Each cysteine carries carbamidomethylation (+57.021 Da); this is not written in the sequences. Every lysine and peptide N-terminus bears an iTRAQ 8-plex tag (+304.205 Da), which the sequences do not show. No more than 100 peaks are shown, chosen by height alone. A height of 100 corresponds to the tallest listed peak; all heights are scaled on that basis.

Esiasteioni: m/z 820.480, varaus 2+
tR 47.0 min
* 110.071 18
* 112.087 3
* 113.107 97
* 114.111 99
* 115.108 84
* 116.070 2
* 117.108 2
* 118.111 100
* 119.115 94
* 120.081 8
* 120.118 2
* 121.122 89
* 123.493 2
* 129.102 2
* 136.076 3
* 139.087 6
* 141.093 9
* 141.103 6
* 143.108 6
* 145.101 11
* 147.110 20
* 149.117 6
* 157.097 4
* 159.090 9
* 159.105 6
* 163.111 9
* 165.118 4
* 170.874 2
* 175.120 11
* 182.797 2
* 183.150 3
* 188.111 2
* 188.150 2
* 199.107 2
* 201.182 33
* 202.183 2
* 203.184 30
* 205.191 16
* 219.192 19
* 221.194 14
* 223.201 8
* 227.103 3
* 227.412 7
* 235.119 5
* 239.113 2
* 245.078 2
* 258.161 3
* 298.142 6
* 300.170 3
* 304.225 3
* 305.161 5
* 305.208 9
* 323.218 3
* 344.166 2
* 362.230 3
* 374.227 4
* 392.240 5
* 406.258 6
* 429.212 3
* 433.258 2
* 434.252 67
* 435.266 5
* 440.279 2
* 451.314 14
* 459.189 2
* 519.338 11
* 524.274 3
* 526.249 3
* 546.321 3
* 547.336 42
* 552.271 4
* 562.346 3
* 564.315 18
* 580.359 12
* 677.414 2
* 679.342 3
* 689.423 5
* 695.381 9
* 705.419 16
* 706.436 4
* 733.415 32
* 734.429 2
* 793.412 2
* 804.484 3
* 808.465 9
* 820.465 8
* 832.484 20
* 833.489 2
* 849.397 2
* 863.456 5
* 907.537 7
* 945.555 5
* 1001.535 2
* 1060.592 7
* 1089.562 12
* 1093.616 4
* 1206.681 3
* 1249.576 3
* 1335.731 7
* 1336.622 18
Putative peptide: ELWVIDEK - 99%
Mods: only the fixed ones; Molecular formula: C62[13C]14H122N16[15N]2O21; Theoretical neutral mass: 1638.9442 Da; Share of listed intensity explained: 66%; Order not shown by the fragments: none
Fragment annotation:
- tag reporter, 113.107
- tag reporter, 114.111
- tag reporter, 115.108
- tag reporter, 117.108
- tag reporter, 118.111
- tag reporter, 119.115
- tag reporter, 120.118
- tag reporter, 121.122
- immonium W, 159.090
- whole tag, 305.208
- a1+, 406.258
- b1+, 434.252
- y1+, 451.314
- a2+, 519.338
- b2+, 547.336
- y2-H2O+, 562.346
- y2+, 580.359
- y3+, 695.381
- a3+, 705.419
- b3+, 733.415
- a4+, 804.484
- y4+, 808.465
- b4+, 832.484
- b4+ iso1, 833.489
- y5+, 907.537
- b5+, 945.555
- b6+, 1060.592
- y6+, 1093.616
- y7+, 1206.681

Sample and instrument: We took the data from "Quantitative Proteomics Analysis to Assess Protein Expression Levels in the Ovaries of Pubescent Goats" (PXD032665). The sample is from Capra hircus. The digesting enzyme was trypsin. MS instrument: Q Exactive HF.